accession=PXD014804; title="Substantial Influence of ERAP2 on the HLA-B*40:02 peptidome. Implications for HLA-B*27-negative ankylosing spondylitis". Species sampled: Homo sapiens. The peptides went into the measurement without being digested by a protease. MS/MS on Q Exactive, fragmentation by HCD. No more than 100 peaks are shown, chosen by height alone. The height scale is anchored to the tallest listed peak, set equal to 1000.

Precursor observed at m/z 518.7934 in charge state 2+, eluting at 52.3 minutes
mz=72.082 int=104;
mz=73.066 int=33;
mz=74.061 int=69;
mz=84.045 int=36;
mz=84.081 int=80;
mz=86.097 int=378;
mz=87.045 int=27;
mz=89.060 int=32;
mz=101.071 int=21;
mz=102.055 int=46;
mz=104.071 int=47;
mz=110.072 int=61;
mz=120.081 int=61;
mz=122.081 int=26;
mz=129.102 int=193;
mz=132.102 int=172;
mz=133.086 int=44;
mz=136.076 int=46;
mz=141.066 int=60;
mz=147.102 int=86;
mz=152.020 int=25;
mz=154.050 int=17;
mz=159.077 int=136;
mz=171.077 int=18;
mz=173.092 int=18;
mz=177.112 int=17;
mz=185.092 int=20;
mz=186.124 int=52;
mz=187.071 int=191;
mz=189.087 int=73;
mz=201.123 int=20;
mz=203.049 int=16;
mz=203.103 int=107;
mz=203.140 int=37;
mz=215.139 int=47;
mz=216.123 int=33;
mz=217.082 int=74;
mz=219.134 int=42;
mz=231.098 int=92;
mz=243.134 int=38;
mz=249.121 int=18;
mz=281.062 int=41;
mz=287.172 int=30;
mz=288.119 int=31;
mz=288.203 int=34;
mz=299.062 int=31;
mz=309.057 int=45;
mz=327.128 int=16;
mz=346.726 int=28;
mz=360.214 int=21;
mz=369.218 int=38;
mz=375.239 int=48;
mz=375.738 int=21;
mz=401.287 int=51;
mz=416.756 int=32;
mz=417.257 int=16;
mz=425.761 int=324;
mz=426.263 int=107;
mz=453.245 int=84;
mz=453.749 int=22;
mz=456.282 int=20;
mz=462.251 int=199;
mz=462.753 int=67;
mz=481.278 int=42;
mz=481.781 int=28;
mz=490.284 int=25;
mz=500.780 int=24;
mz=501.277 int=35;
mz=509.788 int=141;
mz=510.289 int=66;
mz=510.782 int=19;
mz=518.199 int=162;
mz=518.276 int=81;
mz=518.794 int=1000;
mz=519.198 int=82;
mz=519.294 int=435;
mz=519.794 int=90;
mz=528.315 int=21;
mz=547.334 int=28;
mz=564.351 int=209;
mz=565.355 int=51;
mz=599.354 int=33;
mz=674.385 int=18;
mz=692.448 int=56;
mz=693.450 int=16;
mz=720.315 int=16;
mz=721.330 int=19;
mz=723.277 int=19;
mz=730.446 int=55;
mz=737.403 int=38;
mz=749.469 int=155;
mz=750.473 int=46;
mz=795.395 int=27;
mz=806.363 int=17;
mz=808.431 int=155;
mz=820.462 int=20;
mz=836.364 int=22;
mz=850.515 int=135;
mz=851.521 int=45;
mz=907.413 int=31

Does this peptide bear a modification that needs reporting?
No, none.

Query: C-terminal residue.
Leucine or isoleucine (L/I)

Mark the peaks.
* 74.061 = immonium T
* 84.045 = immonium E-H2O
* 84.081 = immonium K-NH3
* 86.097 = immonium L/I
* 102.055 = immonium E
* 132.102 = y1
* 136.076 = immonium Y
* 159.077 = a2
* 186.124 = internal GK
* 187.071 = b2
* 203.103 = internal ET-CO
* 231.098 = internal ET
* 287.172 = internal TGK
* 288.119 = b3
* 288.203 = y2
* 327.128 = b4-H2O
* 346.726 = y5 2+
* 375.239 = y6 2+
* 375.738 = y6 2+ iso1
* 401.287 = y3
* 416.756 = y7-H2O 2+
* 417.257 = y7-H2O 2+ iso1
* 425.761 = y7 2+
* 426.263 = y7 2+ iso1
* 453.245 = b8 2+
* 453.749 = b8 2+ iso1
* 481.278 = y8-H2O 2+
* 481.781 = y8-H2O 2+ iso1
* 490.284 = y8 2+
* 509.788 = precursor-H2O 2+
* 510.289 = precursor-H2O 2+ iso1
* 518.794 = precursor 2+
* 519.294 = precursor 2+ iso1
* 519.794 = precursor 2+ iso2
* 564.351 = y4
* 565.355 = y4 iso1
* 692.448 = y5
* 693.450 = y5 iso1
* 749.469 = y6
* 750.473 = y6 iso1
* 850.515 = y7
* 851.521 = y7 iso1

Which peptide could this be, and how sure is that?
  GETGKYLRL [99%]

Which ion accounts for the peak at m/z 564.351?
The peak at m/z 564.351 is assigned to y4, which represents the last 4 residues (YLRL), charge 1+.

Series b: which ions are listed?
b2, b3 and b8.

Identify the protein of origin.
Proto-oncogene tyrosine-protein kinase Src (SRC, P12931), residues 355 to 363.